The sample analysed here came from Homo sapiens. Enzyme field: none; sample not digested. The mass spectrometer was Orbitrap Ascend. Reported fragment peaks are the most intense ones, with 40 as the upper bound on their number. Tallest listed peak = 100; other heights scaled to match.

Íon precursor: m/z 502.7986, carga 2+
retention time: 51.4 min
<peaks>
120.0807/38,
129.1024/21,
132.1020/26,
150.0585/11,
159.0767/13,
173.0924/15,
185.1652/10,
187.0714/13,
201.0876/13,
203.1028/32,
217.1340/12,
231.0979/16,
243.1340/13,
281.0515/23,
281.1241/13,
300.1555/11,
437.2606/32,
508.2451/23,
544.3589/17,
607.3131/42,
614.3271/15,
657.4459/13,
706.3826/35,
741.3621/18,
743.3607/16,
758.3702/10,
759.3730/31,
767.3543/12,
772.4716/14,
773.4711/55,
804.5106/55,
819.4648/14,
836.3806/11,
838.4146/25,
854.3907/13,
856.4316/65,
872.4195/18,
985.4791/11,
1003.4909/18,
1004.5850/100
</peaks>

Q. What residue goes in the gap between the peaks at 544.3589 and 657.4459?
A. gap=113.0870; residue=leucine or isoleucine (L/I); residue mass=113.0841

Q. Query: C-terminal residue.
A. Leucine or isoleucine [L/I].

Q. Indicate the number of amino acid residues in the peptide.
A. Peptide length = 8 residues.

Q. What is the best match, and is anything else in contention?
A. AEFLQRKL - secure

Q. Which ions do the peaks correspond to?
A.
* 120.08 = immonium F
* 132.10 = y1
* 173.09 = a2
* 201.09 = b2
* 544.36 = y4
* 657.45 = y5
* 804.51 = y6
* 1004.59 = parent

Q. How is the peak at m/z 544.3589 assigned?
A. m/z 544.3589 is assigned as y4, that is, the last 4 residues (QRKL), charge 1+.

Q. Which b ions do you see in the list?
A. b2.